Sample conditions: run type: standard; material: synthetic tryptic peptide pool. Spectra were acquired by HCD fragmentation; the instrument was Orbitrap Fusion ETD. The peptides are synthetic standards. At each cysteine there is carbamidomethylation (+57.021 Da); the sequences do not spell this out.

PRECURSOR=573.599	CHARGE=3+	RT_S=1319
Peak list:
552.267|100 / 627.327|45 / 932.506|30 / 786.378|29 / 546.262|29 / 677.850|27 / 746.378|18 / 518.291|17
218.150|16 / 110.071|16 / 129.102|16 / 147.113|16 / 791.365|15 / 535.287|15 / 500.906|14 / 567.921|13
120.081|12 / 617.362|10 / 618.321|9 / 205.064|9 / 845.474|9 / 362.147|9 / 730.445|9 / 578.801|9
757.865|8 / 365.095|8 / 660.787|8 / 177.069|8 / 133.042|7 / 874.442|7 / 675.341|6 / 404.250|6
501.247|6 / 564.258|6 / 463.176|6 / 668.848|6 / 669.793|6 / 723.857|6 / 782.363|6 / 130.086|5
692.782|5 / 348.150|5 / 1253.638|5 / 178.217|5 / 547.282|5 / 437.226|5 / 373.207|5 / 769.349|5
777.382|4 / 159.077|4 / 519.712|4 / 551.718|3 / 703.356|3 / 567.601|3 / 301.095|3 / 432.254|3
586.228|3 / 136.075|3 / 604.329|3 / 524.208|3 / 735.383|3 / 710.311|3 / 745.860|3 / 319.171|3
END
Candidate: M(+15.99)GCTPSHSDLVNSVAK
Match probability: 0.99
Mods: oxidation on M1; Chemical formula: C69H115N21O26S2; Explained intensity: 68%; Residues whose order the peaks leave open: S13-V14
Ions assigned:
147.113	y1+
218.150	y2+
404.250	y4+
518.291	y5+
617.362	y6+
730.445	y7+
845.474	y8+
932.506	y9+
535.287	y10++
578.801	y11++
1253.638	y12+
627.327	y12++
677.850	y13++
757.865	y14++
786.378	y15++
205.064	b2+
365.095	b3+
551.718	b10++
129.102	y1-H2O+
130.086	y1-NH3+
618.321	y12-H2O++
668.848	y13-H2O++
301.095	b3-CH4SO+
586.228	b6-CH4SO+
692.782	b13-H2O++
177.069	a2+
552.267	prec-CH4SO+++
567.601	prec-H2O+++
567.921	prec-NH3+++
524.208	int(PSHSD)
110.071	imm H
133.042	imm C(cam)